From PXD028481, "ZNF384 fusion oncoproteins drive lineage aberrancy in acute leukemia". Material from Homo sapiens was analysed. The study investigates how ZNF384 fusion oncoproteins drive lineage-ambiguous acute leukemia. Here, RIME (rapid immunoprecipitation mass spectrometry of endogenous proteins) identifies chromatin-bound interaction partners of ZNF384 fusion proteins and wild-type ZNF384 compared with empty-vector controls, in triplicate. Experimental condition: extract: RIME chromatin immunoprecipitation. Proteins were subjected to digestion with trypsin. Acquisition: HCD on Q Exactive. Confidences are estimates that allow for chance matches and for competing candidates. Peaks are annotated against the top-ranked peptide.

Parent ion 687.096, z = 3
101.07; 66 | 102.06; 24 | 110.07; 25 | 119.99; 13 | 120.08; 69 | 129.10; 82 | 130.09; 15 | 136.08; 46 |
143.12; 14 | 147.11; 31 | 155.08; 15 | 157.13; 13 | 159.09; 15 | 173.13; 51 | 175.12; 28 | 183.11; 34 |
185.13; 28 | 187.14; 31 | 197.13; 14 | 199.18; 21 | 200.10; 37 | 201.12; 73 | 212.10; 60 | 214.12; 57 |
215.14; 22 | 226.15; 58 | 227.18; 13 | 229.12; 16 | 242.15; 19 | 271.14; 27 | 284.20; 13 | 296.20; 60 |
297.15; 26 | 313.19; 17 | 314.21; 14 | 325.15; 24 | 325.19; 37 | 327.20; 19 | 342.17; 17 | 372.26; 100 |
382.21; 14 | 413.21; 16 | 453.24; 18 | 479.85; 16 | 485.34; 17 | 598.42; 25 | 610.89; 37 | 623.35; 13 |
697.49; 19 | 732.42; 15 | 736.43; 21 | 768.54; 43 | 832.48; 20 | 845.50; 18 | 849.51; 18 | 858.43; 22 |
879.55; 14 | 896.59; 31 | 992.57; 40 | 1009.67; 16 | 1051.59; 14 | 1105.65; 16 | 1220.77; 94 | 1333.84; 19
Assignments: y1 +K at 147.11; y3 +PK at 372.26; y4 +L at 485.34; y5 +L at 598.42; y6 +V at 697.49; y7 +A at 768.54; y8 +Q at 896.59; y9 +I at 1009.67; y11 +PN at 1220.77; y11++ at 610.89; y12 +L at 1333.84; b2 +VT at 201.12; b3 +I at 314.21; y1-H2O at 129.10; y1-NH3 at 130.09; y8-NH3 at 879.55; b2-H2O at 183.11; b3-H2O at 296.20; a2 at 173.13; int. GGV at 214.12; int. AVL at 284.20; int. IAQ at 313.19; int. LPN at 325.19; int. GGVL at 327.20; int. QGGV at 342.17; int. PNIQ at 453.24; int. PNIQAV at 623.35; imm(Q) at 101.07
Top candidate: VTIAQGGVLPNIQAVLLPKK, very strong
Mods: none | Molecular formula: C95H167N25O25 | Share of listed intensity explained: 54% | Cleavages seen: 12 of 19 | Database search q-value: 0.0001 | Precursor neutral mass: 2058.266 Da | Order not fixed by the main ion series: V1-T2, A4-V8, P10-N11, P18-K19